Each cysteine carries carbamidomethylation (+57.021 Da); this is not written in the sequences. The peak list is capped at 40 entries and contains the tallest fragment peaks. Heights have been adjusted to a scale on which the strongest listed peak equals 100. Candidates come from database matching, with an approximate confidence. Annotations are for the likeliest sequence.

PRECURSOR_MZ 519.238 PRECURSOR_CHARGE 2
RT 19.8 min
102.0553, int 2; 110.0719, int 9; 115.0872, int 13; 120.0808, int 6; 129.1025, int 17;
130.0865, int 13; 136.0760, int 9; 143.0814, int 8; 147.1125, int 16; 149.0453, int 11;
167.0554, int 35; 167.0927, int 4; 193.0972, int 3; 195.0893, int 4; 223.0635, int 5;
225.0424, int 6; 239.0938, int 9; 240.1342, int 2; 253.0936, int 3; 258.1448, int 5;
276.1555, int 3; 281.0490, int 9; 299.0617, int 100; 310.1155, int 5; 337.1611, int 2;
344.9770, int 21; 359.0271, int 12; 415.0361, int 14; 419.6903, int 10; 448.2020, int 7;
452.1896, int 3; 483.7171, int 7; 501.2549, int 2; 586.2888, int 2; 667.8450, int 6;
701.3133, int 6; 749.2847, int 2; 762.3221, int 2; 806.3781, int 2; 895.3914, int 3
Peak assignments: y1 +K 147.1125; y2 +E 276.1555; y4 +YF 586.2888; y5 +D 701.3133; y6^2 +H 419.6903; y7 +G 895.3914; y7^2 448.2020; y8^2 +A 483.7171; b2 +AA 143.0814; b4 +GH 337.1611; b5 +D 452.1896; b7 +YF 762.3221; y1-18 129.1025; y1-17 130.0865; y2-18 258.1448; a2 115.0872; int. GHD 310.1155; immonium E 102.0553; immonium H 110.0719; immonium F 120.0808; immonium Y 136.0760
Likeliest peptide: AAGHDYFEK (99%)
Modified residues: none; Chemical formula: C47H64N12O15; Calculated monoisotopic mass: 1036.4614 Da; Bond coverage: 7 of 8; Cleavage: one end was not made by the enzyme; Order not shown by the fragments: Y6-F7

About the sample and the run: The biological source of the sample is Oryza sativa. Experimental condition: material: etiolated seedlings; treatment: ethylene; dose: 10 μL/L; time: 8 h ethylene, 2-day-old seedlings; extract: GFP-Trap immunoprecipitation. Protein cleavage by trypsin. Source instrument: Q Exactive.